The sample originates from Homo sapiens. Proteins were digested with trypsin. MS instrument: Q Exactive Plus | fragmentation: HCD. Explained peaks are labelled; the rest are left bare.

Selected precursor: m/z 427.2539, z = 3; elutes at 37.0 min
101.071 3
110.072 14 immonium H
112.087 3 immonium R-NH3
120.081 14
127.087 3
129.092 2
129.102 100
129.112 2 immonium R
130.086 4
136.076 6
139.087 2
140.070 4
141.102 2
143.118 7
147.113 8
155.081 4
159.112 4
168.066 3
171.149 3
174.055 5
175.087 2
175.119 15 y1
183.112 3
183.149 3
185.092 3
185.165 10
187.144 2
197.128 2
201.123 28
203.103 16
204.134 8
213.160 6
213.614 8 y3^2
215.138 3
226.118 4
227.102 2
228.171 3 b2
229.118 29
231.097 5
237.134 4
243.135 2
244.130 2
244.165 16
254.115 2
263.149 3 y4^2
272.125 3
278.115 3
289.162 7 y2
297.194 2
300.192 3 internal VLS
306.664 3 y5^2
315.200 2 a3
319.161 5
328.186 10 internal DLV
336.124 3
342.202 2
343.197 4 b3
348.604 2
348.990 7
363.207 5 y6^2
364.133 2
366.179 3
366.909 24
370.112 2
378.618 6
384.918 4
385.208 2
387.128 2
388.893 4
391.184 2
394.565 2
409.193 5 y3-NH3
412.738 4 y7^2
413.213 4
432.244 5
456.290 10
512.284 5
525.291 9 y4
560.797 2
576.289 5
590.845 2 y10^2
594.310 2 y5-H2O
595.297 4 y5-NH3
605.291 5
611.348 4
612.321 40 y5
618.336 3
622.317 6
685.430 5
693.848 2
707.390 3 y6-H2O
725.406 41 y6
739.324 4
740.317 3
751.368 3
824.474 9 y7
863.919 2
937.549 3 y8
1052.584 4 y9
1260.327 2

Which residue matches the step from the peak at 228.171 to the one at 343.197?
Difference 115.026, in line with aspartate (D) (residue mass 115.027).

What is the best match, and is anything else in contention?
1. VKDLVLSVHNR, 0.99

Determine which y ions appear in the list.
y1, y2, y3, y4, y5, y6, y7, y8, y9 and y10.

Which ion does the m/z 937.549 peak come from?
At m/z 937.549: y8, corresponding to the last 8 residues (LVLSVHNR), charge 1+.

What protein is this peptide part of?
Spliceosome associated factor 3, U4/U6 recycling protein (SART3, Q15020), residues 360 to 370.

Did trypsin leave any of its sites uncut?
Count: 1. Location: after K2.